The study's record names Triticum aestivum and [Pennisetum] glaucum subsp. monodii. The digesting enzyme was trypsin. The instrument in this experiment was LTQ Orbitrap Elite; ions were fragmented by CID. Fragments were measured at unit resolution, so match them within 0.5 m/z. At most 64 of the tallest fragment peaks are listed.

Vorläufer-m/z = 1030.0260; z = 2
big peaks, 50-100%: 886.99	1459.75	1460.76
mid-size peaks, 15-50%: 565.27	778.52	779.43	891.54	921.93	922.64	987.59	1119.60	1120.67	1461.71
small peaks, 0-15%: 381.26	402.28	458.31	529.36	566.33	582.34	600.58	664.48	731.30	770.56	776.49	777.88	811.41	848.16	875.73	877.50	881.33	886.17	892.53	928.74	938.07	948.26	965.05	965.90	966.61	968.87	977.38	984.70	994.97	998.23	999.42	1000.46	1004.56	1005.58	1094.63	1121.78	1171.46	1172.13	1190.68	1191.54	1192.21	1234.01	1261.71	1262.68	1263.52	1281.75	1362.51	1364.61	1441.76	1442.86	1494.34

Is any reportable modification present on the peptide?
None to report.

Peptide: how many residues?
It contains 19 residues.

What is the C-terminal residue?
The residue is arginine (R).

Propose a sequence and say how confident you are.
1) ESAPSQPTAADLINVYNIR (0.99)

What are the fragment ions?
| m/z | ion |
|---|---|
| 402.28 | y3 |
| 565.27 | y4 |
| 566.33 | y4 isotope |
| 582.34 | b6-H2O |
| 664.48 | y5 |
| 778.52 | y6 |
| 779.43 | y6 isotope |
| 891.54 | y7 |
| 892.53 | y7 isotope |
| 921.93 | y17²⁺ |
| 987.59 | y8-NH3 |
| 1004.56 | y8 |
| 1005.58 | y8 isotope |
| 1119.60 | y9 |
| 1190.68 | y10 |
| 1191.54 | y10 isotope |
| 1261.71 | y11 |
| 1262.68 | y11 isotope |
| 1263.52 | b13-H2O |
| 1281.75 | b13 |
| 1441.76 | y13-H2O |
| 1442.86 | y13-NH3 |
| 1459.75 | y13 |
| 1460.76 | y13 isotope |

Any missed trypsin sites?
No missed sites.